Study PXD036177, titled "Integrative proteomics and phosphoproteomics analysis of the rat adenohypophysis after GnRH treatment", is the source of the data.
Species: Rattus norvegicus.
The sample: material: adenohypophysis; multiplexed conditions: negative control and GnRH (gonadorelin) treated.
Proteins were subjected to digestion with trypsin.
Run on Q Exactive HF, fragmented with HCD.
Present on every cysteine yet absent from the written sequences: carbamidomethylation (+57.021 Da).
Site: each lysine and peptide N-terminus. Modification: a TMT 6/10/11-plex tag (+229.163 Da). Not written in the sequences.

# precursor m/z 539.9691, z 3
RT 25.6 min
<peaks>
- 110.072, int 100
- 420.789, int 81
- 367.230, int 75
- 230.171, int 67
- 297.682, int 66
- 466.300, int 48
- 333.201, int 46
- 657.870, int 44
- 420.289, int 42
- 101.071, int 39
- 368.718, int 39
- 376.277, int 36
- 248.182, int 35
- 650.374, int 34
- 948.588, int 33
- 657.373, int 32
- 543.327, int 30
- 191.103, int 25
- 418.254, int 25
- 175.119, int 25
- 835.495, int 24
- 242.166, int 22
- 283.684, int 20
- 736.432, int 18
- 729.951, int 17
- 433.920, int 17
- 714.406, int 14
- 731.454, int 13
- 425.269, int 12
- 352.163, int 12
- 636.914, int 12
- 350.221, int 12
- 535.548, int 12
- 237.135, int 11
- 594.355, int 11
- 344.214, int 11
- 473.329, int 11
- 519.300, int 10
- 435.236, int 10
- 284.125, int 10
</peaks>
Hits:
* HVQAAVLHVDQTA - 99%
PTMs: only the fixed ones; Molecular formula: C68[13C]4H117N20[15N]O21; Explained intensity: 61%; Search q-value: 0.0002; Source protein: Caveolae-associated protein 2 (Cavin2, Q66H98); Protein positions: 405-417; Residues the ladder does not order: V9-D10, T12-A13
What each peak is: 101.07 is Q immonium; 110.07 is H immonium; 191.10 is y2; 230.17 is whole tag; 237.14 is HV internal; 297.68 is b3^2+; 333.20 is b4^2+; 350.22 is VLH internal; 352.16 is HVD internal; 367.23 is b1; 368.72 is b5^2+; 418.25 is b6^2+; 466.30 is b2; 543.33 is b8^2+; 594.36 is b3; 650.37 is b10^2+; 714.41 is b11^2+; 736.43 is b5; 835.50 is b6; 948.59 is b7